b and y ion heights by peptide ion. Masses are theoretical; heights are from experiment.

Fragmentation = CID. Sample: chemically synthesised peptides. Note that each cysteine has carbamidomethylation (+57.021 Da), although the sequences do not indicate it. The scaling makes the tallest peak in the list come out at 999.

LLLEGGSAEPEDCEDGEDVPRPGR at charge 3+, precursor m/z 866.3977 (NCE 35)
Peak: 329.193 / 20 = y3, Peak: 340.259 / 30 = b3, Peak: 341.211 / 40 = y6 2+, Peak: 398.725 / 10 = y7 2+, Peak: 469.302 / 50 = b4, Peak: 491.757 / 60 = y9 2+, Peak: 526.324 / 20 = b5, Peak: 549.270 / 20 = y10 2+, Peak: 582.347 / 30 = y5, Peak: 583.345 / 20 = b6
Peak: 613.792 / 10 = y11 2+, Peak: 670.377 / 30 = b7, Peak: 681.415 / 100 = y6, Peak: 693.807 / 120 = y12 2+, Peak: 741.414 / 50 = b8, Peak: 751.320 / 90 = y13 2+, Peak: 796.442 / 20 = y7, Peak: 815.842 / 30 = y14 2+, Peak: 925.485 / 10 = y8, Peak: 928.889 / 240 = y16 2+
Peak: 964.408 / 280 = y17 2+, Peak: 982.506 / 90 = y9, Peak: 1007.924 / 100 = y18 2+, Peak: 1036.435 / 290 = y19 2+, Peak: 1064.945 / 999 = y20 2+, Peak: 1096.552 / 10 = b11, Peak: 1097.533 / 20 = y10, Peak: 1129.467 / 569 = y21 2+, Peak: 1135.000 / 10 = b21 2+, Peak: 1186.009 / 509 = y22 2+
Peak: 1211.579 / 20 = b12, Peak: 1226.576 / 10 = y11, Peak: 1242.551 / 20 = y23 2+, Peak: 1386.607 / 20 = y12

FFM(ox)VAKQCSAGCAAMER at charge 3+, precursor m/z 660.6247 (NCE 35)
Peak: 289.142 / 20 = y5 2+, Peak: 295.144 / 120 = b2, Peak: 304.162 / 40 = y2, Peak: 369.157 / 50 = y6 2+, Peak: 397.668 / 40 = y7 2+, Peak: 433.186 / 40 = y8 2+, Peak: 434.723 / 20 = b7 2+, Peak: 435.202 / 70 = y3, Peak: 442.180 / 70 = b3, Peak: 476.702 / 40 = y9 2+
Peak: 506.239 / 190 = y4, Peak: 514.738 / 80 = b8 2+, Peak: 541.248 / 90 = b4, Peak: 556.718 / 60 = y10 2+, Peak: 558.254 / 70 = b9 2+, Peak: 577.276 / 170 = y5, Peak: 593.773 / 240 = b10 2+, Peak: 612.285 / 170 = b5, Peak: 620.747 / 60 = y11 2+, Peak: 622.284 / 40 = b11 2+
Peak: 684.794 / 110 = y12 2+, Peak: 702.299 / 40 = b12 2+, Peak: 720.313 / 180 = y13 2+, Peak: 737.307 / 290 = y6, Peak: 740.380 / 30 = b6, Peak: 769.847 / 170 = y14 2+, Peak: 773.336 / 50 = b14 2+, Peak: 794.328 / 220 = y7, Peak: 838.856 / 180 = b15 2+, Peak: 843.365 / 999 = y15 2+
Peak: 865.365 / 90 = y8, Peak: 868.439 / 30 = b7, Peak: 903.378 / 50 = b16 2+, Peak: 916.899 / 80 = y16 2+, Peak: 952.398 / 40 = y9, Peak: 1028.469 / 20 = b8, Peak: 1115.501 / 20 = b9, Peak: 1186.538 / 10 = b10, Peak: 1243.560 / 20 = b11

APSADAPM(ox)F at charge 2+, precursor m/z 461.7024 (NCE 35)
Peak: 166.086 / 470 = y1, Peak: 169.097 / 20 = b2, Peak: 256.129 / 20 = b3, Peak: 313.122 / 60 = y2, Peak: 327.166 / 40 = b4, Peak: 410.174 / 519 = y3, Peak: 442.193 / 150 = b5, Peak: 481.212 / 130 = y4, Peak: 513.230 / 490 = b6, Peak: 596.238 / 30 = y5
Peak: 610.283 / 60 = b7, Peak: 754.308 / 10 = y7, Peak: 757.319 / 999 = b8

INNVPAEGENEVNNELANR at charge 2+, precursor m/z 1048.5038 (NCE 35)
Peak: 342.177 / 70 = b3, Peak: 360.199 / 60 = y3, Peak: 441.246 / 160 = b4, Peak: 473.283 / 70 = y4, Peak: 602.326 / 40 = y5, Peak: 609.336 / 10 = b6, Peak: 716.369 / 80 = y6, Peak: 738.378 / 60 = b7, Peak: 828.385 / 829 = y15 2+, Peak: 830.411 / 250 = y7
Peak: 877.919 / 120 = y16 2+, Peak: 924.442 / 40 = b9, Peak: 929.480 / 110 = y8, Peak: 934.940 / 70 = y17 2+, Peak: 991.962 / 20 = y18 2+, Peak: 1058.522 / 50 = y9, Peak: 1167.528 / 40 = b11, Peak: 1172.565 / 110 = y10, Peak: 1266.596 / 70 = b12, Peak: 1301.608 / 30 = y11
Peak: 1358.630 / 260 = y12, Peak: 1380.639 / 30 = b13, Peak: 1487.672 / 70 = y13, Peak: 1494.682 / 20 = b14, Peak: 1558.709 / 30 = y14, Peak: 1623.724 / 30 = b15, Peak: 1655.762 / 999 = y15, Peak: 1736.809 / 30 = b16, Peak: 1754.830 / 10 = y16, Peak: 1807.846 / 20 = b17
Peak: 1921.889 / 10 = b18

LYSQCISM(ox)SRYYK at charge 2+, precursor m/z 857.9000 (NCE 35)
Peak: 629.341 / 125 = y4, Peak: 716.373 / 250 = y5, Peak: 719.826 / 999 = y11 2+, Peak: 784.847 / 250 = b12 2+, Peak: 801.358 / 250 = y12 2+, Peak: 950.440 / 624 = y7, Peak: 1063.524 / 250 = y8, Peak: 1223.555 / 250 = y9, Peak: 1242.561 / 125 = b10, Peak: 1405.624 / 250 = b11
Peak: 1568.687 / 250 = b12